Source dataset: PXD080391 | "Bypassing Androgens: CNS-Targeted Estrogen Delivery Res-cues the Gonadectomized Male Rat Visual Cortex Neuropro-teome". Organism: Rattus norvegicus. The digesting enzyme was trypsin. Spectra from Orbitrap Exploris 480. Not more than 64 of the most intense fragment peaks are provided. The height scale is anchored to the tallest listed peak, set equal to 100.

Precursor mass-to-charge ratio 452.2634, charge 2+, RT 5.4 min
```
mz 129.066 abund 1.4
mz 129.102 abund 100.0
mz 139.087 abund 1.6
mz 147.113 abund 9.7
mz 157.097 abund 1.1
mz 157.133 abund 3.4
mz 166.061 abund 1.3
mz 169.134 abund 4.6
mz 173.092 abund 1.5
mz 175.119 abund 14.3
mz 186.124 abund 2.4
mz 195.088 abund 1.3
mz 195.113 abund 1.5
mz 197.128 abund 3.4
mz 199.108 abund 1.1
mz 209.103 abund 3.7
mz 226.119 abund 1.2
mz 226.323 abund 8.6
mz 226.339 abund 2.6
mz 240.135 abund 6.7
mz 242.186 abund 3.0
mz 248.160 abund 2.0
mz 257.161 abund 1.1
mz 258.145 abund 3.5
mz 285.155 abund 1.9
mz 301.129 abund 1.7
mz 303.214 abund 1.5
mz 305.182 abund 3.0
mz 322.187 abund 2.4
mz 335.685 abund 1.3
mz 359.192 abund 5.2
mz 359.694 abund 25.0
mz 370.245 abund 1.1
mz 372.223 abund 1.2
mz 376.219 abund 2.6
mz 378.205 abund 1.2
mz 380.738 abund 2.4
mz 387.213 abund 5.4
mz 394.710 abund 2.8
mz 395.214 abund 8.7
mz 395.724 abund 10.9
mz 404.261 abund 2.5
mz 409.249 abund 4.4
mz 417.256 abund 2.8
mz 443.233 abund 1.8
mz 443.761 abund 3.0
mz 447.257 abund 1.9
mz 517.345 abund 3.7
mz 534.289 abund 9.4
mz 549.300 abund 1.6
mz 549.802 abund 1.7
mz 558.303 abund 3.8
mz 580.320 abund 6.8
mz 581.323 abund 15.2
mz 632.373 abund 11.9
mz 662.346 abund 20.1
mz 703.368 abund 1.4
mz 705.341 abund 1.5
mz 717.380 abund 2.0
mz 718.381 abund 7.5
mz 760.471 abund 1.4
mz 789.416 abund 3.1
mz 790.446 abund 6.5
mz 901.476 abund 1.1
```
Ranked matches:
1. IKQSAAGTK (confidence 0.90)
Modifications: none
Monoisotopic mass: 902.5185 Da
Precursor error: -6.9 ppm
Cleavages seen: 8 of 8
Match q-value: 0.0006
Protein match: ATP-dependent 6-phosphofructokinase, muscle type (Pfkm, P47858)
Species: Rattus norvegicus
Measured neutral mass: 902.512 Da
Labelled peaks: y1-H2O 129.102, y1 147.113, b2 242.186, y2 248.160, y3 305.182, y4-NH3 359.192, b3 370.245, y4 376.219, y8-NH3++ 387.213, y8++ 395.724, y5 447.257, y6 534.289, y7 662.346, y8 790.446
Looks chimeric with: SGKDLTKR [z=2] - y1 175.119, y2 303.214, y3 404.261, y4 517.345, y5 632.373, y6 760.471